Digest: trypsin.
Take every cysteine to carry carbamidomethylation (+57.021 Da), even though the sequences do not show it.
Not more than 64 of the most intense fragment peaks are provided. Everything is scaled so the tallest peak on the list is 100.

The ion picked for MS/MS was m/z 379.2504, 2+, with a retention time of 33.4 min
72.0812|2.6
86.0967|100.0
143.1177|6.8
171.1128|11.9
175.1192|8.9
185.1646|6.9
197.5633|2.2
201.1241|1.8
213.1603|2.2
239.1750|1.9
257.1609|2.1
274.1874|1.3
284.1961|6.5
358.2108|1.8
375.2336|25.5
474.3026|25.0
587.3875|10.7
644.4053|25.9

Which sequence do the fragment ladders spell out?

Precursor: m/z 379.2504; charge: 2+; neutral mass: 756.486 Da.

y ions read from the C-terminal end; the starting point is water plus a proton (19.018):
y1 175.1192: +156.1014 = R
y2 274.1874: +99.0682 = V
y3 375.2336: +101.0462 = T
y4 474.3026: +99.0690 = V
y5 587.3875: +113.0849 = L/I
y6 644.4053: +57.0178 = G
MH+ exceeds the last y ion by 113.09, corresponding to L/I

With a proton (1.007) as the starting point, the b ladder from the N-terminus reads:
b2 171.1128: +170.1055 = maybe A + V, or G + L/I; order not shown
b3 284.1961: +113.0833 = L/I

Peptide match LGLVTVR; calc. mass 756.486 Da. Note that the steps do not separate L from I.

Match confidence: 99%
Fragment matches: imm V at 72.0812 | imm L/I at 86.0967 | a2+ at 143.1177 | b2+ at 171.1128 | y1+ at 175.1192 | internal LV-CO at 185.1646 | internal VT at 201.1241 | internal LV at 213.1603 | y2-NH3+ at 257.1609 | y2+ at 274.1874 | b3+ at 284.1961 | y3-NH3+ at 358.2108 | y3+ at 375.2336 | y4+ at 474.3026 | y5+ at 587.3875 | y6+ at 644.4053